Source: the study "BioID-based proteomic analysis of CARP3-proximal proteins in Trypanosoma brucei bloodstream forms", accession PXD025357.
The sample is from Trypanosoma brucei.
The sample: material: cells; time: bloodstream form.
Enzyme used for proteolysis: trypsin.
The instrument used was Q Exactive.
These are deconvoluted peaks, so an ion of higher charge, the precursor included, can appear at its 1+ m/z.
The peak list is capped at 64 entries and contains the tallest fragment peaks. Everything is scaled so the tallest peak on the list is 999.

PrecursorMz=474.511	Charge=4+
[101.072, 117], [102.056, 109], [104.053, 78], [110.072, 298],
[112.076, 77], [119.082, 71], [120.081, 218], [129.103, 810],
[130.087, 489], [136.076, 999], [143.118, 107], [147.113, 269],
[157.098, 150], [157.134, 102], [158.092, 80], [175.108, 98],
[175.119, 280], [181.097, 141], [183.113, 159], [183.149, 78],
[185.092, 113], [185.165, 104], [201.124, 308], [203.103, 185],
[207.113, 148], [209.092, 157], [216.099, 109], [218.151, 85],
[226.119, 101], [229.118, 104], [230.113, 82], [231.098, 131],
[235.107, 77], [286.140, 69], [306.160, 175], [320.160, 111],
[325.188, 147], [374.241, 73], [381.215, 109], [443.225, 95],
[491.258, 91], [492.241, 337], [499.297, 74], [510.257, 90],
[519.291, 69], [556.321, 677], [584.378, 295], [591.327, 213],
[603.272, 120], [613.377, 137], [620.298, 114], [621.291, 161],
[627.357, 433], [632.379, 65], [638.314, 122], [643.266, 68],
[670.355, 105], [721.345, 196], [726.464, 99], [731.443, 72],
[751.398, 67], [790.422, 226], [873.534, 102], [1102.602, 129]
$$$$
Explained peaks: 102.056 immonium E | 110.072 immonium H | 129.103 y1-H2O+ | 130.087 y1-NH3+ | 147.113 y1+ | 175.108 a2+ | 185.092 b2-H2O+ | 203.103 b2+ | 374.241 y3+ | 584.378 y5+
Possible identities:
#1 TTEVAGHSAITDKPINLK - 60%
#2 another sequence or form - 40%
Observed mass: 1894.015 Da